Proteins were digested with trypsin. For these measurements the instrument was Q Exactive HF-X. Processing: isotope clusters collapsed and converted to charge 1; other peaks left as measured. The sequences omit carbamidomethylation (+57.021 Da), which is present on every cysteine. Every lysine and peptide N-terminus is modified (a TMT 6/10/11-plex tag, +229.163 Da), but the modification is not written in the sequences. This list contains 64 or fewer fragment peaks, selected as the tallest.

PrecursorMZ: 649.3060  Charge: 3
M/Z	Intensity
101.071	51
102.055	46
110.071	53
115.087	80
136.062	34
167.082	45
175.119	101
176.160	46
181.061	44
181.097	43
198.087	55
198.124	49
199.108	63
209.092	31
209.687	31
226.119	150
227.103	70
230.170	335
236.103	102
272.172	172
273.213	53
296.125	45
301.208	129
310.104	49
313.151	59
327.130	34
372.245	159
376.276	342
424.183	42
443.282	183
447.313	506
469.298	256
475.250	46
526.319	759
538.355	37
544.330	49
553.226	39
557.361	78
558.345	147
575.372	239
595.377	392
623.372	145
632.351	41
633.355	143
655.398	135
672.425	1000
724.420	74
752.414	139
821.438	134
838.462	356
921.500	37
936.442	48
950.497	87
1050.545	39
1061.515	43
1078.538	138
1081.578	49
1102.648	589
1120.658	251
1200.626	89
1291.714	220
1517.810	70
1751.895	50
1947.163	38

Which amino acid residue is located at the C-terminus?
K (lysine).

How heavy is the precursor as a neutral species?
In daltons, 1944.896, from (m/z − 1.00728) × 3.

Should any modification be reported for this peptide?
Yes, modified as follows: phosphorylation on T4 and phosphorylation on S7.

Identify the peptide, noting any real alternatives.
AAAT(ph)PES(ph)QEPQAK, very strong, 99%

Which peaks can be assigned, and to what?
y1 = 376.276, y2 = 447.313, y3 = 575.372, y4 = 672.425, b1 = 301.208, b2 = 372.245, b3 = 443.282, y3-H2O = 557.361, y3-NH3 = 558.345, y4-NH3 = 655.398, b4-H3PO4 = 526.319, b5-H3PO4 = 623.372, b6-H3PO4 = 752.414, a1 = 273.213, internal PQ-CO = 198.124, internal PE-CO = 199.108, internal PE-H2O = 209.092, internal PQ = 226.119, internal PE = 227.103, imm(Q) = 101.071, imm(E) = 102.055, cleaved tag = 230.170